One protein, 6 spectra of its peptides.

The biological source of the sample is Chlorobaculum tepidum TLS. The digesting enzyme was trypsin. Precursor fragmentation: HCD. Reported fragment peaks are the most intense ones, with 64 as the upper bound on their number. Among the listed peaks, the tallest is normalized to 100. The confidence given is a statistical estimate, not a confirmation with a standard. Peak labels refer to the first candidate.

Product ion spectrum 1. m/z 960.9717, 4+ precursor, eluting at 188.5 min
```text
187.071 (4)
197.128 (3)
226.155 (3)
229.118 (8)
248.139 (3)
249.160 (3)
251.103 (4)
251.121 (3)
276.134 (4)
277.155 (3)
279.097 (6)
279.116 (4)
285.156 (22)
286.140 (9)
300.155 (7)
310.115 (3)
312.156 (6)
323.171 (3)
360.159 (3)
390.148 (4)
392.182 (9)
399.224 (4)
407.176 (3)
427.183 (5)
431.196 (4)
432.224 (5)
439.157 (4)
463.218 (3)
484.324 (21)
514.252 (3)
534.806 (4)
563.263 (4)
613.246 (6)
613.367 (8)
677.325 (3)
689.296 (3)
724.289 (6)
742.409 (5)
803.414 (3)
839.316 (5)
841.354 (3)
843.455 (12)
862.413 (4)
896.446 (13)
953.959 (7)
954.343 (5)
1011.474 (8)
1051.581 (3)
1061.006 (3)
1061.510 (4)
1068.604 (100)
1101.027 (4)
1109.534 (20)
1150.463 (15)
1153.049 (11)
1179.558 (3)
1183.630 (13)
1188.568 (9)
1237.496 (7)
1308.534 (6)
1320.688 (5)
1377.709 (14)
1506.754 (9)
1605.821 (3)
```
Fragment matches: y4 484.324; y5 +E 613.367; y6 +E 742.409; y7 +T 843.455; y9 +PK 1068.604; y9++ 534.806; y10 +D 1183.630; y11 +H 1320.688; y12 +G 1377.709; y13 +E 1506.754; y14 +V 1605.821; y14++ 803.414; y16++ +GE 896.446; y17++ +D 953.959; y18++ +D 1011.474; y19++ +V 1061.006; y20++ +P 1109.534; y21++ +S 1153.049; y22++ +A 1188.568; b3 +GVQ 285.156; b4 +F 432.224; b5 +M 563.263; b8 +LDA 862.413; y9-NH3 1051.581; y20-NH3++ 1101.027; y22-H2O++ 1179.558; int(DA) 187.071; int(PV) 197.128; int(PK) 226.155; int(LD) 229.118; int(QF-CO) 248.139; int(YL-CO) 249.160; int(DY-CO) 251.103; int(FM-CO) 251.121; int(QF) 276.134; int(YL) 277.155; int(DY) 279.097; int(FM) 279.116; int(DAV) 286.140; int(LDA) 300.155; int(GHD) 310.115; int(PVD) 312.156; int(MLD) 360.159; int(IDY) 392.182; int(LDAV) 399.224; int(QFM) 407.176; int(PVDD) 427.183; int(MLDA) 431.196; int(EGHD) 439.157; int(DYLA) 463.218; int(PVDDGE) 613.246; y19++ isotope 1061.510
Putative peptide: GVQFMLDAVIDYLASPVDDGEVEGHDPKTEEPIVR
Reliability: very strong, 99%
Runners-up: n/a

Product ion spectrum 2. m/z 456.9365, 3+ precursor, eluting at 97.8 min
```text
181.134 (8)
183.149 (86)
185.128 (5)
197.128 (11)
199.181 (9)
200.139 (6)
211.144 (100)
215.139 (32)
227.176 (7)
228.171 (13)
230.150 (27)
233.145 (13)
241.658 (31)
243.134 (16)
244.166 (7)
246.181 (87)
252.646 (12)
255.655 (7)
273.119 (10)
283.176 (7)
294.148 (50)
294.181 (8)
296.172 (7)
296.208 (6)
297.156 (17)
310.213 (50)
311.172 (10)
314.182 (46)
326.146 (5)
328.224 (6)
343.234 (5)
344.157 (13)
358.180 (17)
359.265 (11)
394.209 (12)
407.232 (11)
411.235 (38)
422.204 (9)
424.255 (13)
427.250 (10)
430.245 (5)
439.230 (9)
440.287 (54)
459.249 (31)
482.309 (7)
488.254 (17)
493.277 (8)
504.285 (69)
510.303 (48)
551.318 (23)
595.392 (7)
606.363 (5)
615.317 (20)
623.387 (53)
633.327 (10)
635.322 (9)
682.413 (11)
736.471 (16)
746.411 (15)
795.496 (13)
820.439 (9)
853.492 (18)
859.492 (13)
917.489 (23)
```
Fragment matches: y2 +M(+15.99)K 294.148; y3 +I 407.232; y4 +P 504.285; y4++ 252.646; y5 +E 633.327; y6 +L 746.411; y7 +L 859.492; b2 +KA 200.139; b3 +N 314.182; b4 +P 411.235; b5 +V 510.303; b5++ 255.655; b6 +L 623.387; b7 +L 736.471; y2-CH4SO 230.150; y3-CH4SO 343.234; y4-CH4SO 440.287; y5-H2O 615.317; y6-CH4SO 682.413; y7-CH4SO 795.496; b3-H2O 296.172; b3-NH3 297.156; b4-NH3 394.209; b5-NH3 493.277; b6-NH3 606.363; b8-H2O++ 424.255; a5 482.309; a6 595.392; int(PVL) 310.213; int(NPV) 311.172; int(PIM(+15.99)) 358.180
Putative peptide: KANPVLLEPIM(+15.99)K
Reliability: very strong, 99%
Runners-up: n/a

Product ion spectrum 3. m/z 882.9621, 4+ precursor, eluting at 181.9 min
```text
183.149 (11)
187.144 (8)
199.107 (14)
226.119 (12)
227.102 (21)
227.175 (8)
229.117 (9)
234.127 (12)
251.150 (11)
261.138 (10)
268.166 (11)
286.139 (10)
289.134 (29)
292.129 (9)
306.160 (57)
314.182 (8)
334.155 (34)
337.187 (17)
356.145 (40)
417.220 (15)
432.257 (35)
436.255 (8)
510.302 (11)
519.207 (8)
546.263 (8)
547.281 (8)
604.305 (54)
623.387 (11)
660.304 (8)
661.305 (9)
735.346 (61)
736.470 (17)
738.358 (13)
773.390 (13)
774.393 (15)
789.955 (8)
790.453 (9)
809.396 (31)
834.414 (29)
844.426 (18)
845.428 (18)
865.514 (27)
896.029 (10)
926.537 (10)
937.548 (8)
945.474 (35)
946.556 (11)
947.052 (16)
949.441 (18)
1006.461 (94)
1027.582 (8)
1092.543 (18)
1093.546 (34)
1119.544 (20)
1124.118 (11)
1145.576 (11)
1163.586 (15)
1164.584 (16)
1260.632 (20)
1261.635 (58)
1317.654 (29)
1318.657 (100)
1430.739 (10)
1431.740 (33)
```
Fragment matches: y4 432.257; y5 +D 547.281; y6 +G 604.305; y7 +M 735.346; y8 +V 834.414; y9 +D 949.441; y10 +G 1006.461; y11 +L 1119.544; b3 +KAN 314.182; b5 +PV 510.302; b6 +L 623.387; b7 +L 736.470; b8 +E 865.514; b14++ 789.955; b16++ +VI 896.029; b17++ +T 946.556; b20++ +PEE 1124.118; y21-NH3++ 1145.576; b17-H2O++ 937.548; int(LGD) 286.139; int(PEE) 356.145; int(PEEY) 519.207; b14++ isotope 790.453; b17++ isotope 947.052
Putative peptide: KANPVLLEPIM(+15.99)KVEVITPEEYLGDVMGDLSGR
Reliability: very strong, 99%
Runners-up: n/a

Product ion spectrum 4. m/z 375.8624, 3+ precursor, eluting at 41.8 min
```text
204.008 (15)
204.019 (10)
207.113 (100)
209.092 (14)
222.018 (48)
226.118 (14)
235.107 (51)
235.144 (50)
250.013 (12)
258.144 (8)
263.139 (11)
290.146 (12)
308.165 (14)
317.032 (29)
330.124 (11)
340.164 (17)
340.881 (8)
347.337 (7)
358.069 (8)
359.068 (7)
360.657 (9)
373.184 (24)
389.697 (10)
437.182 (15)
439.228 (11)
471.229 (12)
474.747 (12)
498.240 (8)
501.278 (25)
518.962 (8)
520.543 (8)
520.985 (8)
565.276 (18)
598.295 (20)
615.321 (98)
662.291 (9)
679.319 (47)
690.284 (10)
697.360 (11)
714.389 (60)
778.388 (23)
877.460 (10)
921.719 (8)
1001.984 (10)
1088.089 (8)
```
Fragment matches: y2 +DR 290.146; y3 +M(+15.99) 437.182; y4 +K 565.276; y5 +N 679.319; y5++ 340.164; y6 +V 778.388; y6++ 389.697; y7++ +Y 471.229; y3-CH4SO 373.184; y4-CH4SO 501.278; y5-CH4SO 615.321; y5-NH3 662.291; y5-CH4SO++ 308.165; y6-CH4SO 714.389; y7-CH4SO++ 439.228; y8-NH3++ 498.240
Putative peptide: IAYVNKM(+15.99)DR
Reliability: very strong, 99%
Runners-up: n/a

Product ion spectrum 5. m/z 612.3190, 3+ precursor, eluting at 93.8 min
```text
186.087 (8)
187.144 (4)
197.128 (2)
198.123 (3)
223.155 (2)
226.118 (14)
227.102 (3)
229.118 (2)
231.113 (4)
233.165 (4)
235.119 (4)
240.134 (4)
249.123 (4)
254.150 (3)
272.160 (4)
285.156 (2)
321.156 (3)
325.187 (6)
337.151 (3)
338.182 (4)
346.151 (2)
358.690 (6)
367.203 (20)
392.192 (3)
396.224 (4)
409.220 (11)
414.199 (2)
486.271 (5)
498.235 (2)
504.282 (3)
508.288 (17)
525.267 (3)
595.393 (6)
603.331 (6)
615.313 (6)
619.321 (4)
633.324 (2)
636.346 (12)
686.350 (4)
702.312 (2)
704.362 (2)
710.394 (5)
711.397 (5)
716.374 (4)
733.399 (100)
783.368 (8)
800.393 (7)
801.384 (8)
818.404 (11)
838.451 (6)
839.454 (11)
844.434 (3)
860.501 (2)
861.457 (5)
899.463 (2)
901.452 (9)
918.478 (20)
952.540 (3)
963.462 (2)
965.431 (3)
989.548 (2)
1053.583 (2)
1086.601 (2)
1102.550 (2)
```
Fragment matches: y2 +YR 338.182; y3 +A 409.220; y4 +V 508.288; y5 +Q 636.346; y6 +P 733.399; y6++ 367.203; y7 +Q 861.457; y8 +G 918.478; b4 504.282; b5 +E 633.324; b6 +A 704.362; b7 +N 818.404; b10 +VGQ 1102.550; y2-NH3 321.156; y3-NH3 392.192; y5-NH3 619.321; y6-NH3 716.374; y6-NH3++ 358.690; y7-NH3 844.434; y8-NH3 901.452; b4-H2O 486.271; b5-H2O 615.313; b6-H2O 686.350; b7-H2O 800.393; b7-NH3 801.384; b8-H2O 899.463; a2 249.123; int(AN) 186.087; int(QP-CO) 198.123; int(QP) 226.118; int(VE) 229.118; int(ANV) 285.156; int(PQV) 325.187; int(PQVA) 396.224; int(VEAN) 414.199
Putative peptide: EFKVEANVGQPQVAYR
Reliability: very strong, 99%
Runners-up: n/a

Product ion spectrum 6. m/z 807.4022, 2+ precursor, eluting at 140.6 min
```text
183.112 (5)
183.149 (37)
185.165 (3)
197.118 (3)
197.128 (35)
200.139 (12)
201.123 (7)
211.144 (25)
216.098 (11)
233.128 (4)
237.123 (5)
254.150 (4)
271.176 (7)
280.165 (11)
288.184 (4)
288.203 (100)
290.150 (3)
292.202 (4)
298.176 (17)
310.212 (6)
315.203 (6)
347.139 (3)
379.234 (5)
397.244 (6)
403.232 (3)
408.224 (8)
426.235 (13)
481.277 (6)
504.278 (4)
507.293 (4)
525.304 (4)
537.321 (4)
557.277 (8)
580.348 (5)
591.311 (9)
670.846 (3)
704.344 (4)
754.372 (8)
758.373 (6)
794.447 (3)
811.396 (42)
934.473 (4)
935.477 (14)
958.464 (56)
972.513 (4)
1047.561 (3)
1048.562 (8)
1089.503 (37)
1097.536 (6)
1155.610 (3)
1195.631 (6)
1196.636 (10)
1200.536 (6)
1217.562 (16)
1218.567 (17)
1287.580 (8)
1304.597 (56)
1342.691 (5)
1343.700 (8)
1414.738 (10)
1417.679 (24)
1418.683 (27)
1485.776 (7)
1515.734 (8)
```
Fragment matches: y2 +LR 288.203; y3 +D 403.232; y4 +T 504.278; y5 +S 591.311; y6 +Y 754.372; y7 +G 811.396; y8 +F 958.464; y9 +M 1089.503; y10 +Q 1217.562; y11 +S 1304.597; y12 +L 1417.679; b2 +VP 197.128; b3 +L 310.212; b4 +S 397.244; b5 +Q 525.304; y2-NH3 271.176; y10-NH3 1200.536; y11-NH3 1287.580; b3-H2O 292.202; b4-H2O 379.234; b5-H2O 507.293; int(LS-H2O) 183.112; int(PL-CO) 183.149; int(LS) 201.123; int(PL) 211.144; int(SQ) 216.098; int(PLS-H2O) 280.165; int(PLS) 298.176; int(SQM) 347.139; int(PLSQ) 426.235; int(PLSQM) 557.277; int(PLSQMF) 704.344; y10 isotope 1218.567; y12 isotope 1418.683
Putative peptide: VPLSQMFGYSTDLR
Reliability: very strong, 99%
Runners-up: n/a

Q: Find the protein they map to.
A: Elongation factor G (fusA-1, Q8KAG9).

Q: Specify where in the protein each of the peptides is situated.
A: IAYVNKMDR (140-148), GVQFMLDAVIDYLASPVDDGEVEGHDPKTEEPIVR (275-309), EFKVEANVGQPQVAYR (476-491), KANPVLLEPIMK (603-614), KANPVLLEPIMKVEVITPEEYLGDVMGDLSGR (603-634), VPLSQMFGYSTDLR (654-667).

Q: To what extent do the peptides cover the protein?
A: Coverage by residue: 106 of 704 (15%).